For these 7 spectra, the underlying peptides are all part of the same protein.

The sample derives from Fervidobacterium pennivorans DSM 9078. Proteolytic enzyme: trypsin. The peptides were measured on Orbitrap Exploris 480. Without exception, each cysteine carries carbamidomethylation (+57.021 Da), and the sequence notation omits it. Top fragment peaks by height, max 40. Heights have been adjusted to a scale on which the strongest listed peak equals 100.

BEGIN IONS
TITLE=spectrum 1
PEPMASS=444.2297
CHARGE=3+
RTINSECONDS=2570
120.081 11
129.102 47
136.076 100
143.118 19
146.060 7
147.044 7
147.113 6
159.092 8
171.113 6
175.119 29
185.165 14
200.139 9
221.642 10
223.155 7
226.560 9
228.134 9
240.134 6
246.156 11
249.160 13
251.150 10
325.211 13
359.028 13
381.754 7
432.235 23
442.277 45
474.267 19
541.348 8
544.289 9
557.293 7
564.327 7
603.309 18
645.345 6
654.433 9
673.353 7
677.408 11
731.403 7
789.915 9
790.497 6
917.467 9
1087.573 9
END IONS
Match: KEEGIENVWAR
Est. probability: 0.99
Fragment matches: [(175.119, "y1"), (246.156, "y2"), (432.235, "y3"), (645.345, "y5"), (557.293, "b5"), (240.134, "b2-H2O"), (159.092, "imm(W)")]

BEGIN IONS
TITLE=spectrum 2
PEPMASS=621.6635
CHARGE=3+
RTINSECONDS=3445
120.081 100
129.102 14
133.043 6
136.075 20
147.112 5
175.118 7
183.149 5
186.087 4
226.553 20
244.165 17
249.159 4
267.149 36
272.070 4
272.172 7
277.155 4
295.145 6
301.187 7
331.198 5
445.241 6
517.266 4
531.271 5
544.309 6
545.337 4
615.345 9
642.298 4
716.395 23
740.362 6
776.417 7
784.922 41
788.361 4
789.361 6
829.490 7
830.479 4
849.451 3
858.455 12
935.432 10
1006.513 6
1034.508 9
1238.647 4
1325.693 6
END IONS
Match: FFSERPGNVLTAVNSPK
Est. probability: 0.99
Fragment matches: [(147.112, "y1"), (244.165, "y2"), (331.198, "y3"), (445.241, "y4"), (544.309, "y5"), (615.345, "y6"), (716.395, "y7"), (829.490, "y8"), (784.922, "y15++"), (858.455, "y16++"), (295.145, "b2"), (935.432, "b8"), (1034.508, "b9"), (129.102, "y1-H2O"), (776.417, "y15-NH3++"), (849.451, "y16-H2O++"), (267.149, "a2"), (1006.513, "a9"), (120.081, "imm(F)")]

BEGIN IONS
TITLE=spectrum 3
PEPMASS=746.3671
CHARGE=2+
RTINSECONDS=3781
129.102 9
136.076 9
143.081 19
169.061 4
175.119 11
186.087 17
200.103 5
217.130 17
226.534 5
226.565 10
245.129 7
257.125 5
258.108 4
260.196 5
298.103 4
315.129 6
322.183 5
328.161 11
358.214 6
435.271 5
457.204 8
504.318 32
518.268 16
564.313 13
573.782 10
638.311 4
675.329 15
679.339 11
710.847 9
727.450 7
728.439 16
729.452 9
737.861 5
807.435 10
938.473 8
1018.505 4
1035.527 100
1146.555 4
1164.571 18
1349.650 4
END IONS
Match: AAGQEPMKDEIFR
Est. probability: 0.99
Fragment matches: [(175.119, "y1"), (435.271, "y3"), (564.313, "y4"), (679.339, "y5"), (807.435, "y6"), (938.473, "y7"), (1035.527, "y8"), (518.268, "y8++"), (1164.571, "y9"), (1349.650, "y11"), (675.329, "y11++"), (710.847, "y12++"), (143.081, "b2"), (200.103, "b3"), (328.161, "b4"), (457.204, "b5"), (1018.505, "y8-NH3"), (1146.555, "y9-H2O"), (573.782, "y9-H2O++"), (638.311, "y10-NH3++"), (186.087, "internal GQ"), (257.125, "internal AGQ"), (258.108, "internal QE"), (315.129, "internal GQE")]

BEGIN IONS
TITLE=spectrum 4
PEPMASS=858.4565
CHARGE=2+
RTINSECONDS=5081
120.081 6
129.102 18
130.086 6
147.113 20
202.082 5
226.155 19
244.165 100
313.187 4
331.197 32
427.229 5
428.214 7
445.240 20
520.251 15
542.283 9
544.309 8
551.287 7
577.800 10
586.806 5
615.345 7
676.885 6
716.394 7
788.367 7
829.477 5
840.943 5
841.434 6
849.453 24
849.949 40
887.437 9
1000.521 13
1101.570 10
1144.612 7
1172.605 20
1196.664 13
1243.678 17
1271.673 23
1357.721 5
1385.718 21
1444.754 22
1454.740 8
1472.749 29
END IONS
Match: FSERPGNVLTAVNSPK
Est. probability: 0.99
Fragment matches: [(147.113, "y1"), (244.165, "y2"), (331.197, "y3"), (445.240, "y4"), (544.309, "y5"), (615.345, "y6"), (716.394, "y7"), (829.477, "y8"), (1196.664, "y12"), (676.885, "y13++"), (520.251, "b4"), (788.367, "b7"), (887.437, "b8"), (1000.521, "b9"), (1101.570, "b10"), (551.287, "b10++"), (1172.605, "b11"), (586.806, "b11++"), (1271.673, "b12"), (1385.718, "b13"), (1472.749, "b14"), (129.102, "y1-H2O"), (130.086, "y1-NH3"), (226.155, "y2-H2O"), (313.187, "y3-H2O"), (427.229, "y4-H2O"), (428.214, "y4-NH3"), (542.283, "b10-H2O++"), (577.800, "b11-H2O++"), (1454.740, "b14-H2O"), (1144.612, "a11"), (1243.678, "a12"), (1357.721, "a13"), (1444.754, "a14"), (849.453, "prec-H2O++"), (849.949, "prec-NH3++"), (202.082, "internal NS"), (120.081, "imm(F)")]

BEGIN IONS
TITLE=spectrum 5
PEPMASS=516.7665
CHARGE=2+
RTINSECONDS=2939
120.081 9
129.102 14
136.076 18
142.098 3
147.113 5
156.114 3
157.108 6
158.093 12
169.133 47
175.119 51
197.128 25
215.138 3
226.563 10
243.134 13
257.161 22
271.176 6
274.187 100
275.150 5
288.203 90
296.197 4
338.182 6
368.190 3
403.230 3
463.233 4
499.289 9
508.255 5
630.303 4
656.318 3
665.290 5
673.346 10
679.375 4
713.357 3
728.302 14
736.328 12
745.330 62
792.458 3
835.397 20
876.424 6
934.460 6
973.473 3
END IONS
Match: RYYFDLR
Est. probability: 0.99
Fragment matches: [(175.119, "y1"), (288.203, "y2"), (403.230, "y3"), (713.357, "y5"), (876.424, "y6"), (630.303, "b4"), (745.330, "b5"), (157.108, "y1-H2O"), (158.093, "y1-NH3"), (271.176, "y2-NH3"), (728.302, "b5-NH3"), (508.255, "prec-NH3++"), (120.081, "imm(F)"), (136.076, "imm(Y)")]

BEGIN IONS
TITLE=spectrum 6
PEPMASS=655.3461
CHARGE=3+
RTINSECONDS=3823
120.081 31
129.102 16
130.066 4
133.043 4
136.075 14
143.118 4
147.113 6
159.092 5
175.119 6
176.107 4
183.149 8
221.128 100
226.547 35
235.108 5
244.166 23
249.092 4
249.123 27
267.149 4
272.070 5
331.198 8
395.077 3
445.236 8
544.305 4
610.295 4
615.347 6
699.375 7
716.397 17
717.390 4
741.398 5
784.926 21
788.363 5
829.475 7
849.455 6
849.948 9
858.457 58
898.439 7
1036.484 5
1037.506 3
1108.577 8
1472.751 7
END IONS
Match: TFFSERPGNVLTAVNSPK
Est. probability: 0.99
Fragment matches: [(147.113, "y1"), (244.166, "y2"), (331.198, "y3"), (445.236, "y4"), (544.305, "y5"), (615.347, "y6"), (716.397, "y7"), (829.475, "y8"), (741.398, "y14++"), (784.926, "y15++"), (858.457, "y16++"), (249.123, "b2"), (1036.484, "b9"), (129.102, "y1-H2O"), (699.375, "y7-NH3"), (849.455, "y16-H2O++"), (849.948, "y16-NH3++"), (221.128, "a2"), (235.108, "internal FS"), (120.081, "imm(F)")]

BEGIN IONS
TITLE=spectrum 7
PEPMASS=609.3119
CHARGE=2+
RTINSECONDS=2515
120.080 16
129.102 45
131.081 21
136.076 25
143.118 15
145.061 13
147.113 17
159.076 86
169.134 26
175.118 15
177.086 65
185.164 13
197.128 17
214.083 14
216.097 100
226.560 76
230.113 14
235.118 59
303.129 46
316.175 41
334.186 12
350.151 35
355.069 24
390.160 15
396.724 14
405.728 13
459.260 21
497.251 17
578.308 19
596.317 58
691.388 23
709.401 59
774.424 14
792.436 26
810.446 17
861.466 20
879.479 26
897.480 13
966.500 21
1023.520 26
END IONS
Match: HPVYVLTSSGTG
Est. probability: 0.99
Fragment matches: [(177.086, "y2"), (235.118, "b2"), (334.186, "b3"), (497.251, "b4"), (596.317, "b5"), (709.401, "b6"), (810.446, "b7"), (405.728, "b7++"), (897.480, "b8"), (159.076, "y2-H2O"), (216.097, "y3-H2O"), (303.129, "y4-H2O"), (390.160, "y5-H2O"), (316.175, "b3-H2O"), (578.308, "b5-H2O"), (691.388, "b6-H2O"), (792.436, "b7-H2O"), (396.724, "b7-H2O++"), (966.500, "b9-H2O"), (1023.520, "b10-H2O"), (145.061, "internal SG"), (169.134, "internal PV-CO"), (197.128, "internal PV"), (459.260, "internal PVYV"), (136.076, "imm(Y)")]

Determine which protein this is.
Serine-pyruvate aminotransferase/archaeal aspartate aminotransferase (Ferpe_0342, H9UAE0).

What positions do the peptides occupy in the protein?
HPVYVLTSSGTG (54-65), RYYFDLR (219-225), KEEGIENVWAR (254-264), TFFSERPGNVLTAVNSPK (282-299), FFSERPGNVLTAVNSPK (283-299), FSERPGNVLTAVNSPK (284-299), AAGQEPMKDEIFR (319-331).

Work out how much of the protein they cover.
61 of the 380 residues, or 16%.